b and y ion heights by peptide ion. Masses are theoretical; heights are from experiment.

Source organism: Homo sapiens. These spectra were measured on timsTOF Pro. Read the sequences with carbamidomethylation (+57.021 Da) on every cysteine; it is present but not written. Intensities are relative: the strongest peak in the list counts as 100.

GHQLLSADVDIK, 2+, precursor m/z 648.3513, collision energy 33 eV
260.197(38) y2
323.146(100) b3
375.224(52) y3
436.230(88) b4
474.292(68) y4
549.314(68) b5
636.346(21) b6
660.356(12) y6
707.383(43) b7
747.388(34) y7
860.472(61) y8
973.556(32) y9
1036.506(30) b10
1101.615(38) y10
1149.590(10) b11

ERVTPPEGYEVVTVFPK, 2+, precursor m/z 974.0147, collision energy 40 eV
244.166(100) y2
391.234(68) y3
486.267(68) b4
490.302(87) y4
1138.614(79) y10
1257.611(12) b11
1356.679(41) b12
1556.796(49) b14

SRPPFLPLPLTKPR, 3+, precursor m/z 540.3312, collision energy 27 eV
219.627(35) b4²⁺
272.172(19) y2
307.703(20) y5²⁺
341.193(20) b3
349.703(32) b6²⁺
356.229(29) y6²⁺
398.229(100) b7²⁺
400.267(12) y3
454.771(40) b8²⁺
461.298(5) y8²⁺
501.314(26) y4
503.298(35) b9²⁺
585.314(36) b5
614.398(5) y5
688.427(32) y12²⁺
698.398(72) b6
711.451(68) y6
766.477(26) y13²⁺
795.451(8) b7
824.535(21) y7
908.535(15) b8
921.588(9) y8

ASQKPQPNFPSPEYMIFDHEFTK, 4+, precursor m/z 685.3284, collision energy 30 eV
331.169(69) y5²⁺
395.229(50) y3
415.230(72) b4
426.222(70) b8²⁺
499.756(100) b9²⁺
524.271(22) y4
584.279(11) y9²⁺
640.341(64) b6
661.330(38) y5
665.810(33) y10²⁺
776.357(26) y6
778.858(44) y12²⁺
822.374(27) y13²⁺
851.437(33) b8
870.901(59) y14²⁺
923.426(30) y7
998.505(23) b9
1036.510(44) y8
1167.550(40) y9
1330.614(12) y10

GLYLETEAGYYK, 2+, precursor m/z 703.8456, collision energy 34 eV
310.176(43) y2
334.176(100) b3
447.260(41) b4
473.239(81) y3
530.261(63) y4
576.303(38) b5
601.298(41) y5
677.350(16) b6
730.341(31) y6
806.393(35) b7
831.388(20) y7
960.431(40) y8
1073.515(66) y9
1236.578(31) y10

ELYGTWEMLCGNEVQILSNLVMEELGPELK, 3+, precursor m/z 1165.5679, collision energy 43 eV
406.197(42) b3
486.292(100) y4
543.314(93) y5
564.266(34) b5
656.398(50) y6
785.440(53) y7
914.483(49) y8
1045.523(100) y9
1123.513(25) b9
1144.592(51) y10
1186.595(47) y21²⁺
1243.137(66) y22²⁺
1257.676(13) y11
1283.543(50) b10
1340.565(30) b11
1371.719(26) y12
1373.179(53) y24²⁺
1458.751(54) y13
1571.835(13) y14
1682.719(29) b14
1684.919(13) y15

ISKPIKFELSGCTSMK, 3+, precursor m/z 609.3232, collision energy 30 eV
365.185(40) y3
426.271(23) b4
442.204(49) y8²⁺
466.233(81) y4
472.284(38) b8²⁺
528.826(49) b9²⁺
539.355(10) b5
600.853(30) b11²⁺
626.264(46) y5
644.307(46) y11²⁺
667.450(46) b6
683.285(68) y6
700.849(24) y12²⁺
749.376(77) y13²⁺
770.317(100) y7
813.423(38) y14²⁺
840.428(43) b15²⁺
856.939(60) y15²⁺
883.401(34) y8
943.561(18) b8
1012.444(15) y9
1143.677(41) b10
1159.512(40) y10
1287.607(26) y11
1497.744(27) y13

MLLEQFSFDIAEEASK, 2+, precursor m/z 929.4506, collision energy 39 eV
305.182(100) y3
358.216(30) b3
434.225(45) y4
563.267(57) y5
615.317(30) b5
634.304(12) y6
747.388(36) y7
762.385(37) b6
849.417(63) b7
862.415(41) y8
996.486(97) b8
1096.516(43) y10
1224.597(39) b10
1243.584(25) y11
1295.634(47) b11
1371.643(36) y12
1500.685(24) y13
1613.769(49) y14